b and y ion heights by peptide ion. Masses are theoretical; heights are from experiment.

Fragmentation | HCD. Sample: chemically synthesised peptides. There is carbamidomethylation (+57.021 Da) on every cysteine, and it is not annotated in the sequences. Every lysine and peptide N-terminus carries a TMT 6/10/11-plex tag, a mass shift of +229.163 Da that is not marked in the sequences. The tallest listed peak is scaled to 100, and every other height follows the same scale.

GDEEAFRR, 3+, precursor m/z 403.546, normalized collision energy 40
166.1137 <2> (y2^2)
175.1190 <100> (y1)
239.6479 <3> (y3^2)
275.1664 <23> (y4^2)
287.1917 <11> (b1)
331.2201 <2> (y2)
339.6877 <9> (y5^2)
402.2186 <69> (b2)
404.2090 <13> (y6^2)
461.7225 <3> (y7^2)
478.2885 <2> (y3)
531.2612 <33> (b3)
549.3256 <3> (y4)
660.3038 <19> (b4)
731.3409 <4> (b5)

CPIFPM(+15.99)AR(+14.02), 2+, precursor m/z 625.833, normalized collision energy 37
189.1346 <38> (y1)
260.1717 <11> (y2)
390.2009 <100> (b1)
487.2536 <5> (b2)
504.2599 <3> (y4)
600.3377 <35> (b3)
651.3283 <2> (y5)
747.4061 <45> (b4)
844.4589 <2> (b5)
861.4651 <9> (y7)
991.4943 <1> (b6)
1062.5314 <1> (b7)

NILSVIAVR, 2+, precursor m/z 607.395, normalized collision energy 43
175.1190 <100> (y1)
274.1874 <9> (y2)
344.2131 <76> (b1)
345.2245 <15> (y3)
457.2972 <45> (b2)
458.3085 <14> (y4)
557.3770 <6> (y5)
570.3813 <28> (b3)
644.4090 <17> (y6)
657.4133 <62> (b4)
756.4817 <46> (b5)
757.4930 <36> (y7)
869.5658 <18> (b6)
870.5771 <19> (y8)
940.6029 <11> (b7)

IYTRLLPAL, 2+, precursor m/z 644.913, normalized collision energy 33
132.1019 <2> (y1)
203.1390 <6> (y2)
300.1918 <100> (y3)
343.2543 <94> (b1)
382.2368 <28> (b4^2)
413.2758 <8> (y4)
438.7789 <21> (b5^2)
495.3209 <70> (b6^2)
506.3176 <12> (b2)
543.8473 <21> (b7^2)
579.3658 <48> (b8^2)
607.3653 <5> (b3)
682.4610 <3> (y6)
763.4664 <5> (b4)
783.5087 <9> (y7)
876.5505 <3> (b5)
946.5720 <48> (y8)
989.6345 <26> (b6)

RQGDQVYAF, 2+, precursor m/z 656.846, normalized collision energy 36
166.0863 <21> (y1)
237.1234 <13> (y2)
343.6928 <100> (b4^2)
386.2713 <3> (b1)
400.1867 <2> (y3)
407.7221 <68> (b5^2)
457.2563 <37> (b6^2)
514.3299 <1> (b2)
538.7880 <36> (b7^2)
571.3514 <2> (b3)
574.3065 <12> (b8^2)
686.3783 <38> (b4)
814.4369 <33> (b5)
913.5053 <21> (b6)
1076.5686 <7> (b7)
1147.6057 <2> (b8)

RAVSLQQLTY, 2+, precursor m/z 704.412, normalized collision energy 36
182.0812 <11> (y1)
283.1288 <15> (y2)
378.7501 <4> (b5^2)
386.2713 <5> (b1)
442.7794 <37> (b6^2)
457.3084 <2> (b2)
506.8087 <100> (b7^2)
556.3768 <4> (b3)
563.3507 <21> (b8^2)
613.8746 <9> (b9^2)
643.4089 <5> (b4)
756.4929 <13> (b5)
884.5515 <39> (b6)
1012.6101 <32> (b7)
1125.6942 <7> (b8)

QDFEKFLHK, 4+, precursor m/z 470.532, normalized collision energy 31
120.0811 <36> (immonium F)
257.1710 <45> (y2^2)
313.7130 <6> (y3^2)
358.2288 <4> (b1)
376.2757 <45> (y1)
377.5865 <8> (y5^3)
387.2472 <4> (y4^2)
469.6235 <21> (y7^3)
473.2557 <30> (b2)
501.9502 <4> (b8^3)
507.9659 <7> (y8^3)
513.3347 <80> (y2)
553.8160 <100> (b5^2)
565.8762 <7> (y5^2)
620.3242 <12> (b3)
626.4187 <11> (y3)
627.3502 <76> (b6^2)
630.3975 <3> (y6^2)
683.8922 <46> (b7^2)
749.3668 <5> (b4)
752.4216 <1> (b8^2)
761.4451 <2> (y8^2)
773.4871 <3> (y4)

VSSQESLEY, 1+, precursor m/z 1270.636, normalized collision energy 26
329.2386 <13> (b1)
416.2707 <9> (b2)
503.3027 <8> (b3)
631.3613 <18> (b4)
760.4039 <43> (b5)
847.4359 <35> (b6)
960.5200 <52> (b7)
1089.5625 <100> (b8)

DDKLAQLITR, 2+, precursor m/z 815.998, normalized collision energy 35
175.1190 <50> (y1)
276.1666 <12> (y2)
345.1971 <16> (b1)
389.2507 <9> (y3)
460.2241 <37> (b2)
501.3052 <14> (b5^2)
502.3347 <7> (y4)
565.3345 <71> (b6^2)
586.3898 <100> (y8^2)
621.8765 <78> (b7^2)
630.3933 <6> (y5)
643.9033 <82> (y9^2)
678.4186 <35> (b8^2)
701.4304 <12> (y6)
728.9424 <16> (b9^2)
814.5145 <8> (y7)
817.4820 <9> (b3)
930.5660 <9> (b4)
1001.6031 <7> (b5)
1129.6617 <14> (b6)
1171.7725 <17> (y8)
1286.7993 <9> (y9)
1456.8776 <7> (b9)

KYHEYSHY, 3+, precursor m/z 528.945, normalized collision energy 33
182.0812 <14> (y1)
319.1401 <23> (y2)
375.7494 <4> (b2^2)
406.1721 <5> (y3)
444.2788 <15> (b3^2)
508.8001 <46> (b4^2)
569.2354 <3> (y4)
590.3318 <65> (b5^2)
633.8478 <100> (b6^2)
702.3773 <13> (b7^2)